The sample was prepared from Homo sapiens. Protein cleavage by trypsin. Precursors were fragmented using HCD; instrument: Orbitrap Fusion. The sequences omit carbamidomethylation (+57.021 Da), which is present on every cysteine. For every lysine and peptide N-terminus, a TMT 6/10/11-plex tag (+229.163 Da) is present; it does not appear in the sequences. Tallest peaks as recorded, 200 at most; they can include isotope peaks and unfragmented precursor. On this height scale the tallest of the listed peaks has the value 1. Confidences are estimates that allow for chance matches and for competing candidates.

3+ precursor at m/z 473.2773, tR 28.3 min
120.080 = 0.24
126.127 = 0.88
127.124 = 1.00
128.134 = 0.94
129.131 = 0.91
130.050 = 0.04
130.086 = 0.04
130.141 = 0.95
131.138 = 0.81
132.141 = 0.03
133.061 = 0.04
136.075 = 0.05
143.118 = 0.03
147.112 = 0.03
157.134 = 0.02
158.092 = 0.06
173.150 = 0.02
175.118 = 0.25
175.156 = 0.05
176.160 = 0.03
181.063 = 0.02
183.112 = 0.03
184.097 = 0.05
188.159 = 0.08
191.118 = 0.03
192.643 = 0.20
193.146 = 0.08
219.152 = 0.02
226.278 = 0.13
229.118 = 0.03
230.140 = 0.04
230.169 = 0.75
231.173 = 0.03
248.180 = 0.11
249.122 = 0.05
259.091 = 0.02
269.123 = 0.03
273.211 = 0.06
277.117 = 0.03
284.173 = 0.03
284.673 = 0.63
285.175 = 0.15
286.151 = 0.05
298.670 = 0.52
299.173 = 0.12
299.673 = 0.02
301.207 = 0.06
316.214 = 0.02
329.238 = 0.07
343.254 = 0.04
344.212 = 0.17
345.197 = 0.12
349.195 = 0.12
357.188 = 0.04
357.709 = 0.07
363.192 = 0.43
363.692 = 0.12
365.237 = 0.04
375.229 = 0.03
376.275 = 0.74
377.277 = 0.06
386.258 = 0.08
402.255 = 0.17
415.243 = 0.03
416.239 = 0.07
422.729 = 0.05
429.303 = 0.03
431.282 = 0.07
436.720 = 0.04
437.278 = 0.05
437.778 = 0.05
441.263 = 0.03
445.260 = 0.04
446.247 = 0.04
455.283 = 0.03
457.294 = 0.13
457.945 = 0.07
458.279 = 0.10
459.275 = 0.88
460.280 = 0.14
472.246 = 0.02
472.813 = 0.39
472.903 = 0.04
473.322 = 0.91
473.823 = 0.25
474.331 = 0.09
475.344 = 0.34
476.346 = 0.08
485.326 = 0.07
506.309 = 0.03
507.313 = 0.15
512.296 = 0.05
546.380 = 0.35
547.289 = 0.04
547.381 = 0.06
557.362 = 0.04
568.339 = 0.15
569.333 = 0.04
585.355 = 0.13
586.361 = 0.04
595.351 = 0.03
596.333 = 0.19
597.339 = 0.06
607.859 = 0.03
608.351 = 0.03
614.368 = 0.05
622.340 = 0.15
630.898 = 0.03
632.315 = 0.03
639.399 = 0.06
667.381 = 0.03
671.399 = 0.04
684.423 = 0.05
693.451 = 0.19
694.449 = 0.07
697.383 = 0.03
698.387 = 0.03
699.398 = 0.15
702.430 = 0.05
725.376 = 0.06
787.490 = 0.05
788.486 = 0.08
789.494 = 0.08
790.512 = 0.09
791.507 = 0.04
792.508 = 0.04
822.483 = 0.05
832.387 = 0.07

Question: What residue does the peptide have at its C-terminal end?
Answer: Lysine (K).

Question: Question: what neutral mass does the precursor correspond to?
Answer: Multiplying (m/z − 1.00728) by 3 gives a neutral mass of 1416.810 Da.

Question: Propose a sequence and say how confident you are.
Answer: ATGHEFAVK, 0.99

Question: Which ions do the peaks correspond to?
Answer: {"120.08": "imm. F", "126.13": "reporter", "127.12": "reporter", "128.13": "reporter", "129.13": "reporter", "130.14": "reporter", "131.14": "reporter", "132.14": "reporter M+1", "230.17": "cleaved tag", "231.17": "cleaved tag M+1", "249.12": "int EF-CO", "273.21": "a1", "277.12": "int EF", "298.67": "b4²⁺", "299.17": "b4²⁺ M+1", "299.67": "b4²⁺ M+2", "301.21": "b1", "363.19": "b5²⁺", "363.69": "b5²⁺ M+1", "376.28": "y1", "377.28": "y1 M+1", "402.26": "b2", "431.28": "a3", "436.72": "b6²⁺", "441.26": "b3-H2O", "459.28": "b3", "460.28": "b3 M+1", "475.34": "y2", "476.35": "y2 M+1", "546.38": "y3", "547.38": "y3 M+1", "568.34": "a4", "596.33": "b4", "597.34": "b4 M+1", "693.45": "y4", "694.45": "y4 M+1", "697.38": "a5", "725.38": "b5", "822.48": "y5"}